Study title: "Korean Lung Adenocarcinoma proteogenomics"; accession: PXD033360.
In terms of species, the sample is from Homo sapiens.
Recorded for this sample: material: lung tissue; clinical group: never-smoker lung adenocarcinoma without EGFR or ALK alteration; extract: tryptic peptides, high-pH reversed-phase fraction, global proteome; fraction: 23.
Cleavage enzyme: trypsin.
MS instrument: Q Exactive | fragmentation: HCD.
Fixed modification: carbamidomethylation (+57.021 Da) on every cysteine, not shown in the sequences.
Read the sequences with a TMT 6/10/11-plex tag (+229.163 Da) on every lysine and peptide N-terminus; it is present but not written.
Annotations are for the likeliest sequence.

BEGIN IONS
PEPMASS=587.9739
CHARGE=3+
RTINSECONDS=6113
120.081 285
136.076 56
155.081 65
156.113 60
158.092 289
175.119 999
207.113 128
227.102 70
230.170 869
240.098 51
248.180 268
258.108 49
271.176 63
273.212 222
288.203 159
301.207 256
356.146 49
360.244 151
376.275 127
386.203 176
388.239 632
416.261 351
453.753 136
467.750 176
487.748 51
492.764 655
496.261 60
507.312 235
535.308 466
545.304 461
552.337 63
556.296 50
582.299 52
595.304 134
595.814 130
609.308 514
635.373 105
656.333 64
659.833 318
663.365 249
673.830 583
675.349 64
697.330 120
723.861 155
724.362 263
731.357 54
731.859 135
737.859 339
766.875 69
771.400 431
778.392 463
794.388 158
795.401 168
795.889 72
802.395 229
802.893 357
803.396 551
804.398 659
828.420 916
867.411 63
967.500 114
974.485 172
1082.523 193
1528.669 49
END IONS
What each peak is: {"175.119": "y1 +R", "288.203": "y2 +L", "416.261": "y3 +Q", "545.304": "y4 +E", "771.400": "y6 +PE", "386.203": "y6^2", "828.420": "y7 +G", "492.764": "y8^2 +R", "731.357": "y12^2", "301.207": "b1 +A", "388.239": "b2 +S", "535.308": "b3 +F", "663.365": "b4 +Q", "778.392": "b5 +D", "467.750": "b6^2 +R", "496.261": "b7^2 +G", "609.308": "b9^2 +PE", "673.830": "b10^2 +E", "737.859": "b11^2 +Q", "158.092": "y1-NH3", "271.176": "y2-NH3", "656.333": "y5-H2O", "967.500": "y8-NH3", "1082.523": "y9-NH3", "974.485": "b7-NH3", "487.748": "b7-NH3^2", "273.212": "a1", "360.244": "a2", "507.312": "a3", "635.373": "a4", "582.299": "parent-NH3^3", "155.081": "internal-GP", "227.102": "internal-PE", "240.098": "internal-EQ-H2O", "258.108": "internal-EQ", "356.146": "internal-PEE", "120.081": "imm(F)", "230.170": "whole tag"}
Sequence: ASFQDRGPEEQLR (99%)
Elemental formula: C72[13C]4H121N22[15N]O25; Monoisotopic mass: 1760.9009 Da; Error: -0.6 ppm; Cleavages seen: 11 of 12; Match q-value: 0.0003; Precursor neutral mass: 1760.900 Da